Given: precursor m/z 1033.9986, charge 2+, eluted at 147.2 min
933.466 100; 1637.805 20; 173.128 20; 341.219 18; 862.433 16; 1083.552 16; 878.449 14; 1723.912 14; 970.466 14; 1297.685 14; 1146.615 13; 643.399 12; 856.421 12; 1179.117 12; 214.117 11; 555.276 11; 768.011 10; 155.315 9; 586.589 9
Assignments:
y5: 555.276
y8 +C[+71.0371]QL: 970.466
y9 +L: 1083.552
y11 +TL: 1297.685
y15^2+: 856.421
y17^2+ +PG: 933.466
Call: SNPGPMGETLLC[+71.0371]QLSSYAK
Certainty: 40%

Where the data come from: Origin (species): Mus musculus. Experimental condition: strain: Pkd1 flox/flox; Pax8rtTA; TetOCre; material: primary kidney cell culture; extract: anti-Anks3 immunoprecipitate, 75 kDa gel band. Proteins were proteolysed with trypsin. Spectrometer: Q Exactive Plus.